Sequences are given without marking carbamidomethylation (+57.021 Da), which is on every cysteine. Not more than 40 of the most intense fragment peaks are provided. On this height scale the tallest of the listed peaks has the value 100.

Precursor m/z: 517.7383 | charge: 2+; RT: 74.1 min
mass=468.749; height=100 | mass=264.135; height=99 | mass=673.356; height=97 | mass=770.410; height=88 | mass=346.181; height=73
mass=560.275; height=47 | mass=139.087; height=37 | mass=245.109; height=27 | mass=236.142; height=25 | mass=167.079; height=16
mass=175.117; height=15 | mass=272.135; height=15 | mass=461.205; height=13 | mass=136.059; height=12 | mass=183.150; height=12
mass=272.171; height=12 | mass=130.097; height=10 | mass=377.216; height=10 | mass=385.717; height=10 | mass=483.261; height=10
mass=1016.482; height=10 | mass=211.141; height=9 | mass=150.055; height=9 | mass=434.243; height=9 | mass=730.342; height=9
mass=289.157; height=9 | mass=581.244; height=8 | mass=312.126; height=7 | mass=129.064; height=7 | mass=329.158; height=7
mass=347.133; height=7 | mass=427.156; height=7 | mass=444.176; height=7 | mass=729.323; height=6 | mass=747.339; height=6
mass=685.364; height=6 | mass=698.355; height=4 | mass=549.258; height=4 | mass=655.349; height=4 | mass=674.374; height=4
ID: S(ph)PPLVDGNR
Assignment confidence: high
Modified residues: phosphorylation on S1
Precursor error: +2.6 ppm
Explained intensity: 74%
Backbone bonds with an ion: 8 of 8
Matched peaks:
- b2-H3PO4, 167.079
- y1, 175.117
- internal-PL-CO, 183.150
- internal-PL, 211.141
- b3-H3PO4, 264.135
- y2-NH3, 272.135
- y2, 289.157
- y3-NH3, 329.158
- y3, 346.181
- b4-H3PO4, 377.216
- y7²⁺, 385.717
- y8²⁺, 434.243
- y4-NH3, 444.176
- y4, 461.205
- parent-H3PO4²⁺, 468.749
- y5, 560.275
- y6-H2O, 655.349
- y6, 673.356
- y7, 770.410

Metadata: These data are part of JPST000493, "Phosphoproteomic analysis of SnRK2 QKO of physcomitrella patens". Proteins were proteolysed with trypsin. Tandem mass spectra were obtained on TripleTOF 5600.